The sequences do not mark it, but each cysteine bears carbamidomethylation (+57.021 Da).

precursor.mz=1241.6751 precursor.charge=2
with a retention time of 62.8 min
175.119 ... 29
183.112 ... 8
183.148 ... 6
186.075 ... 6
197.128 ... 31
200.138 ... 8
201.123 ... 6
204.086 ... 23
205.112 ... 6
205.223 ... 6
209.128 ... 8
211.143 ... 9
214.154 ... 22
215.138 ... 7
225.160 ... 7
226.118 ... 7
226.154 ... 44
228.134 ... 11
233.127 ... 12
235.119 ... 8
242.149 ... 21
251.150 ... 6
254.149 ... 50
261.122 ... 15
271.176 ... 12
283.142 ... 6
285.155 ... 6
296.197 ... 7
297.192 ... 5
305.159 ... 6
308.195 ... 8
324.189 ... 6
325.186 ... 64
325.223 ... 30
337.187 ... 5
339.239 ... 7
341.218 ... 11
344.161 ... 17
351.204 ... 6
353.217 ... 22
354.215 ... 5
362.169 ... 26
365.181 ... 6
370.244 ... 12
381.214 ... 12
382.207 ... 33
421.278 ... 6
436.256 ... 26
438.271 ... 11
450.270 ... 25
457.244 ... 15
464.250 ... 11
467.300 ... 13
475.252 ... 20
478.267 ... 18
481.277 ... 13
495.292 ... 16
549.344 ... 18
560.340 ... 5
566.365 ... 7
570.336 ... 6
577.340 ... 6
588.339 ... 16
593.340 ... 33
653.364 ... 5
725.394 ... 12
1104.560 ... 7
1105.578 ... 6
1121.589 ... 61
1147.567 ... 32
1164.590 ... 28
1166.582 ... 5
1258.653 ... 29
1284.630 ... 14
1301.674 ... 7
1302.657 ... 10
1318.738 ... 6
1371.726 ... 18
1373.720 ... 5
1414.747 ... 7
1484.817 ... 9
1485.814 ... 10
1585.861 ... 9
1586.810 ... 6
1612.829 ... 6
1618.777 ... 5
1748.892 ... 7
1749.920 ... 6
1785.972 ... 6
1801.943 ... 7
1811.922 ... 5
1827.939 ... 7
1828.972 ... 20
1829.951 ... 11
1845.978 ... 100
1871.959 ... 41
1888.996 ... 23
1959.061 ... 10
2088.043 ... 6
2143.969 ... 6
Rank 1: unassigned

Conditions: For digestion, trypsin was used. Fragmentation technique: HCD.